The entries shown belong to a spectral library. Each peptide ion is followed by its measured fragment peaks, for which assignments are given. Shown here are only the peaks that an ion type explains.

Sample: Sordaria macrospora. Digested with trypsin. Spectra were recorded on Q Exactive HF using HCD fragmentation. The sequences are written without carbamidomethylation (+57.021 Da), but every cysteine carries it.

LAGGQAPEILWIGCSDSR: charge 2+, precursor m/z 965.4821
185.129(7) [b2]
186.088(6) [int. GQ]
227.101(5) [int. PE]
243.109(21) [int. GGQ]
262.152(26) [y2]
314.144(17) [int. AGGQ]
340.189(5) [int. PEI]
427.228(7) [b5]
470.271(5) [a6]
498.267(4) [b6]
681.260(36) [y6]
794.341(16) [y7]
980.424(35) [y8]
1093.508(28) [y9]
1206.574(6) [y10]
1335.639(4) [y11]
1432.687(100) [y12]
1503.710(21) [y13]
Confidence in the match: firm

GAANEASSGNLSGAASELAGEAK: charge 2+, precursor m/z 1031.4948
147.113(8) [y1]
186.088(16) [int. AN]
200.104(8) [b3]
201.087(4) [int. EA]
216.097(6) [int. SGA]
218.151(28) [y2]
226.083(5) [int. NE-H2O]
244.093(30) [int. NE]
258.110(5) [int. AGE]
297.120(16) [b4-NH3]
315.130(35) [int. ANE]
386.166(5) [int. AANE]
404.214(46) [y4]
426.164(23) [b5-NH3]
443.188(16) [b5]
475.252(46) [y5]
497.198(16) [b6-NH3]
514.229(6) [b6]
588.336(34) [y6]
601.262(5) [b7]
670.279(4) [b8-H2O]
717.376(17) [y7]
804.409(33) [y8]
875.452(32) [y9]
946.475(13) [y10]
955.419(6) [b11-NH3]
972.438(5) [b11]
1003.511(59) [y11]
1090.537(100) [y12]
1203.617(31) [y13]
1317.653(19) [y14]
1374.692(52) [y15]
1443.715(4) [y16-H2O]
1444.707(5) [y16-NH3]
1461.716(50) [y16]
1531.708(7) [y17-NH3]
1548.753(64) [y17]
1619.796(32) [y18]
1748.828(11) [y19]
Confidence in the match: firm

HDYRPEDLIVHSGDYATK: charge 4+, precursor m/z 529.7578
147.113(29) [y1]
201.124(27) [int. DL-CO]
229.118(21) [int. DL]
230.151(11) [y2-H2O]
248.161(28) [y2]
253.092(32) [b2]
260.088(15) [int. SGD]
319.197(11) [y3]
397.145(15) [int. HSGD]
457.194(73) [b7 2+]
459.229(13) [b11 3+]
482.262(22) [y4]
513.736(83) [b8 2+]
525.255(20) [prec-H2O 4+]
525.505(16) [prec-NH3 4+]
545.590(100) [b14 3+]
570.277(64) [b9 2+]
619.811(25) [b10 2+]
654.313(20) [y6]
741.341(44) [y7]
817.880(16) [b14 2+]
878.398(16) [y8]
913.380(26) [b7]
1026.464(46) [b8]
1139.548(25) [b9]
1238.610(12) [b10]
Confidence in the match: firm

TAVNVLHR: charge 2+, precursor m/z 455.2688
72.082(48) [Imm-V]
74.061(10) [a1]
145.098(100) [a2]
173.092(90) [b2]
175.120(42) [y1]
214.119(17) [int. VN]
272.160(9) [b3]
312.178(16) [y2]
425.262(44) [y3]
524.331(16) [y4]
638.375(70) [y5]
737.442(38) [y6]
Confidence in the match: firm

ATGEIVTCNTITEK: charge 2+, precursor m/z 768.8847
145.097(16) [a2]
147.112(9) [y1]
155.081(8) [b2-H2O]
159.077(11) [int. TG]
173.092(16) [b2]
187.072(35) [int. GE]
212.103(39) [b3-H2O]
215.139(8) [int. TI]
288.118(40) [int. TGE]
300.155(30) [int. GEI]
341.147(12) [b4-H2O]
359.157(61) [b4]
376.126(9) [int. TCN]
377.202(36) [y3]
472.234(9) [b5]
490.286(9) [y4]
591.332(10) [y5]
705.373(14) [y6]
865.397(35) [y7]
966.459(85) [y8]
1065.524(100) [y9]
1178.601(26) [y10]
Confidence in the match: firm